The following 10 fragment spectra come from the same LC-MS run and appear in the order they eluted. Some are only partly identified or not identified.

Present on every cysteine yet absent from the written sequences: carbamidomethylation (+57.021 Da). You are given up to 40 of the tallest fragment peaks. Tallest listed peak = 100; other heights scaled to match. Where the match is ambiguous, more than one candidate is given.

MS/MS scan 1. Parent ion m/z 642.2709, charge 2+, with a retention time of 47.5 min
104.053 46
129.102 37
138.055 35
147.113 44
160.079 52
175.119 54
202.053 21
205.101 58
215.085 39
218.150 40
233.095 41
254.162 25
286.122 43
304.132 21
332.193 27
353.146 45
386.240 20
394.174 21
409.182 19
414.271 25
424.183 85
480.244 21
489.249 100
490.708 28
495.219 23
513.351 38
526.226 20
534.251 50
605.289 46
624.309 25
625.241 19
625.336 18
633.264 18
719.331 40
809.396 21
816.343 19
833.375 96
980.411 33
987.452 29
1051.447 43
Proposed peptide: MTAM[Oxidation]NNASDNAK
Estimated probability: 99%
Other possibilities: none in contention
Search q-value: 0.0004
Observed mass: 1282.527 Da
Ion assignments:
mz,ion
104.053,immonium M
129.102,y1-H2O+
147.113,y1+
205.101,a2+
215.085,b2-H2O+
218.150,y2+
233.095,b2+
286.122,b3-H2O+
304.132,b3+
332.193,y3+
490.708,y9++
526.226,y10++
534.251,y5+
605.289,y6+
633.264,p-H2O++
719.331,y7+
816.343,y8-NH3+
833.375,y8+
980.411,y9+
987.452,y10-CH4SO+
1051.447,y10+

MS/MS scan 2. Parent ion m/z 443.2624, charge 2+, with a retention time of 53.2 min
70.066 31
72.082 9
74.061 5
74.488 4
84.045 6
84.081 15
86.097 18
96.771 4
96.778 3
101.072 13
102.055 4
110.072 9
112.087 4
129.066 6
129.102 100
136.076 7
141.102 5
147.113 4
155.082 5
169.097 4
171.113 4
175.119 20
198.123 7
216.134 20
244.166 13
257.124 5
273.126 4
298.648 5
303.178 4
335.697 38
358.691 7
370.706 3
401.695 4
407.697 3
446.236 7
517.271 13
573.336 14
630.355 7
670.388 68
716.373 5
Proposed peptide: SKPGLVER
Estimated probability: 90%
Other possibilities: none in contention
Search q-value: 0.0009
Observed mass: 884.510 Da
Ion assignments:
mz,ion
70.066,immonium P
72.082,immonium V
84.045,immonium E-H2O
84.081,immonium K-NH3
86.097,immonium L/I
102.055,immonium E
112.087,immonium R-NH3
155.082,int(PG)
171.113,int(GL)
175.119,y1+
198.123,b2-H2O+
216.134,b2+
335.697,y6++
573.336,y5+
670.388,y6+
Another precursor seems to contribute: AGQIASSPR/2 at m/z 443.74, with b2+ 129.066, b3+ 257.124, y4+ 446.236, y5+ 517.271, y6+ 630.355

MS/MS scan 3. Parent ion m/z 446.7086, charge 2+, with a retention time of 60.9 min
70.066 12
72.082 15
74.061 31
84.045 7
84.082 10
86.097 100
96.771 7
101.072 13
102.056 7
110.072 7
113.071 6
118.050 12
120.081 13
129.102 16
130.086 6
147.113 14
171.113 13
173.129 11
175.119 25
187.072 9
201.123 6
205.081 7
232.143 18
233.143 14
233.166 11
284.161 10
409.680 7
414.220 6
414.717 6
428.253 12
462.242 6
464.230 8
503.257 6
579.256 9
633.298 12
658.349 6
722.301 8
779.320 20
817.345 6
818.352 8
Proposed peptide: IGAMEDEK
Estimated probability: 90%
Other possibilities: none in contention
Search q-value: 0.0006
Observed mass: 891.403 Da
Ion assignments:
mz,ion
84.045,immonium E-H2O
84.082,immonium K-NH3
86.097,immonium L/I
102.056,immonium E
129.102,y1-H2O+
130.086,y1-NH3+
147.113,y1+
171.113,b2+
722.301,y6+
779.320,y7+

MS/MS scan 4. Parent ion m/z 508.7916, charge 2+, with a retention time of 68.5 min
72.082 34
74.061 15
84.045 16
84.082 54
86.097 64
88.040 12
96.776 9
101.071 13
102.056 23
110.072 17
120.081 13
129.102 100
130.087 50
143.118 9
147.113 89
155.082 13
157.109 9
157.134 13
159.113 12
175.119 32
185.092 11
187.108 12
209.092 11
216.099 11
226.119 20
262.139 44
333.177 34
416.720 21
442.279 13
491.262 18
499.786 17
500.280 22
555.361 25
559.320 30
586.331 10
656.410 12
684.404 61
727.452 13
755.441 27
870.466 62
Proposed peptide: RLTALEADK
Estimated probability: 99%
Other possibilities: none in contention
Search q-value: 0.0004
Observed mass: 1015.569 Da
Ion assignments:
mz,ion
74.061,immonium T
84.045,immonium E-H2O
84.082,immonium K-NH3
86.097,immonium L/I
88.040,immonium D
102.056,immonium E
129.102,y1-H2O+
130.087,y1-NH3+
147.113,y1+
262.139,y2+
333.177,y3+
442.279,b4+
499.786,p-H2O++
500.280,p-NH3++
555.361,b5+
656.410,a6+
684.404,b6+
755.441,b7+
870.466,b8+

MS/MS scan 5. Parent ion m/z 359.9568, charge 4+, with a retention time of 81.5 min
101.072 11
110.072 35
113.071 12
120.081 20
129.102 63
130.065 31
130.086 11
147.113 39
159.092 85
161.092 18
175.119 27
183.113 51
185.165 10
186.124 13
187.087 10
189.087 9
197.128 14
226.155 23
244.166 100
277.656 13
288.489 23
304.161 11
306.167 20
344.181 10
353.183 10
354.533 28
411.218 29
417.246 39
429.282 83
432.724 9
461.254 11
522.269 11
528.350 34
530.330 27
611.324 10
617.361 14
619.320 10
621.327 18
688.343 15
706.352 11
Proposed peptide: QVIHGTSWVGKPK
Estimated probability: 90%
Other possibilities: none in contention
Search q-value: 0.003
Observed mass: 1435.798 Da
Ion assignments:
mz,ion
101.072,a1+
110.072,immonium H
129.102,y1-H2O+
130.086,y1-NH3+
147.113,y1+
159.092,immonium W
161.092,int(TS-CO)
186.124,int(GK)
189.087,int(TS)
226.155,y2-H2O+
244.166,y2+
353.183,b7-H2O++
429.282,y4+
461.254,b4-NH3+
528.350,y5+
619.320,b6-NH3+
706.352,b7-NH3+

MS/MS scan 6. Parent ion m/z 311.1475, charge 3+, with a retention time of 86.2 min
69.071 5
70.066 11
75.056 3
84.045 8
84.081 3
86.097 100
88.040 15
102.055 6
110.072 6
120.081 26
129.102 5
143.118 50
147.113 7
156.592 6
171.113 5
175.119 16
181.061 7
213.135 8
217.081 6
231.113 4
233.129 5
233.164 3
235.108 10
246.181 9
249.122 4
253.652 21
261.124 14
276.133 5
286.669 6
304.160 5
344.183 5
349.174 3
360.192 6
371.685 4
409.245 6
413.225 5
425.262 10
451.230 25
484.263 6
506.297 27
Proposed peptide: DEDFIHR
Estimated probability: 98%
Other possibilities: none in contention
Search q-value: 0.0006
Observed mass: 930.421 Da
Ion assignments:
mz,ion
84.045,immonium E-H2O
86.097,immonium L/I
88.040,a1+
102.055,immonium E
110.072,immonium H
120.081,immonium F
156.592,y2++
175.119,y1+
213.135,y3++
217.081,a2+
286.669,y4++
344.183,y5++
425.262,y3+

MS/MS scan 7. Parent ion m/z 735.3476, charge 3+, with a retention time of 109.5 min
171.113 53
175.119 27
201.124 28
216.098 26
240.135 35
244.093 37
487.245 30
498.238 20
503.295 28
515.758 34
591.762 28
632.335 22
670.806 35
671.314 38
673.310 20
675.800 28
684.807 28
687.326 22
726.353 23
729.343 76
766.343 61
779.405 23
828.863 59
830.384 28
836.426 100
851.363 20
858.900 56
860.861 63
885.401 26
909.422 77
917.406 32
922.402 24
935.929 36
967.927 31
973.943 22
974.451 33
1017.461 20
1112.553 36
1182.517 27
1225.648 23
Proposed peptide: AVVTLSEM[Oxidation]M[Oxidation]EAGAHFGHQTR
Estimated probability: 90%
Other possibilities: none in contention
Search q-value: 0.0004
Observed mass: 2203.021 Da
Ion assignments:
mz,ion
171.113,b2+
175.119,y1+
729.343,p-H2O+++
828.863,y15-CH4SO++
860.861,y15++
885.401,y16-CH4SO++
917.406,y16++
935.929,y17-CH4SO++
967.927,y17++
1017.461,y18++

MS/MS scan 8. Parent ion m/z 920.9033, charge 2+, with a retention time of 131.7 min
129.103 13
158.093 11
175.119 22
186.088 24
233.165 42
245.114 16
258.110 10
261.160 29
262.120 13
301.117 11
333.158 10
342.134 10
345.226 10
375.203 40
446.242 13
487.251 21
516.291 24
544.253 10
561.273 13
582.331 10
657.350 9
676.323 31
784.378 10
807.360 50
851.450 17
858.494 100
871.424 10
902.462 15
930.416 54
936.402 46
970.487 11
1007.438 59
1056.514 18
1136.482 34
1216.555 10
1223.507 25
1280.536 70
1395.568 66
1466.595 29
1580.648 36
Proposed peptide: IFNADGSEAEMCGNGIR
Estimated probability: 99%
Other possibilities: none in contention
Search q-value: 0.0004
Observed mass: 1839.792 Da
Ion assignments:
mz,ion
158.093,y1-NH3+
175.119,y1+
186.088,int(NA)
233.165,a2+
261.160,b2+
262.120,int(FN)
301.117,int(NAD)
333.158,int(FNA)
345.226,y3+
375.203,b3+
446.242,b4+
516.291,y5+
561.273,b5+
676.323,y6+
807.360,y7+
936.402,y8+
1007.438,y9+
1136.482,y10+
1223.507,y11+
1280.536,y12+
1395.568,y13+
1466.595,y14+
1580.648,y15+

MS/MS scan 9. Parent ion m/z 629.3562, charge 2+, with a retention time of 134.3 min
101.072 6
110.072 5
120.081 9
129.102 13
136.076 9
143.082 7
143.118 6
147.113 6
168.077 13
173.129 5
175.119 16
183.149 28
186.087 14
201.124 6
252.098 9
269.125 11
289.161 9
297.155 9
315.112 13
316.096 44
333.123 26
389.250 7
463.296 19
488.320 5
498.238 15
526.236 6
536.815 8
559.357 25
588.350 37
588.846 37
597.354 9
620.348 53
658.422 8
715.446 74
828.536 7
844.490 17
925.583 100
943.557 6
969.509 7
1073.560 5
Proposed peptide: QGM[Oxidation]PIGVAVTLR
Estimated probability: 99%
Other possibilities: none in contention
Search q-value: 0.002
Observed mass: 1256.698 Da
Ion assignments:
mz,ion
101.072,a1+
168.077,b2-H2O+
173.129,int(VT-CO)
175.119,y1+
186.087,b2+
201.124,int(VT)
269.125,b3-CH4SO+
315.112,b3-H2O+
316.096,b3-NH3+
333.123,b3+
389.250,y3+
463.296,y9++
488.320,y4+
526.236,b5-NH3+
536.815,y10++
559.357,y5+
597.354,p-CH4SO++
620.348,p-H2O++
658.422,y6+
715.446,y7+
828.536,y8+
925.583,y9+

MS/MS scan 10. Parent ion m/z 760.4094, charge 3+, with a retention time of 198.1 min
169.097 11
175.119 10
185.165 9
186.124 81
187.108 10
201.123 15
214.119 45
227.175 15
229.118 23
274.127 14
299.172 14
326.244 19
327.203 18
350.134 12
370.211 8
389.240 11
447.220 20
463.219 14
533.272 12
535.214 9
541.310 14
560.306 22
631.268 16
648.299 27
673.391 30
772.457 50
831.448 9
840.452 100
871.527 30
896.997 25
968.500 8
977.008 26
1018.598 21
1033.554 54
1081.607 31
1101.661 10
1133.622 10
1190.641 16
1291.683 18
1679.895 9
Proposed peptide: NVLCLPGTDHASIAVQTLLEK
Estimated probability: 70%
Other possibilities: NVLCLPGTDHASIAVQTILEK (15%)
These differ only by I and L, which have the same mass.
Observed mass: 2278.206 Da
Ion assignments for the leading candidate:
mz,ion
186.124,a2+
201.123,int(SI)
214.119,b2+
227.175,int(LL)
299.172,int(AVQ)
327.203,b3+
389.240,y3+
831.448,y16-H2O++
840.452,y16++
896.997,y17++
968.500,y18-NH3++
977.008,y18++
1033.554,y19++
1101.661,y10+
1679.895,y16+

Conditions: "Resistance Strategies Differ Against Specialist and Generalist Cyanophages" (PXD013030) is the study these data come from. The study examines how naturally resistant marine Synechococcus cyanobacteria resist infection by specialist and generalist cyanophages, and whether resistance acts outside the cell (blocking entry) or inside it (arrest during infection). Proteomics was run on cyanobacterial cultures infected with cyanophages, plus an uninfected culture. Recorded for this sample: organism: Synechococcus; treatment: cyanophage infection. Peptides were produced with trypsin as the protease. Instrument used: Q Exactive. Fragmentation used: HCD.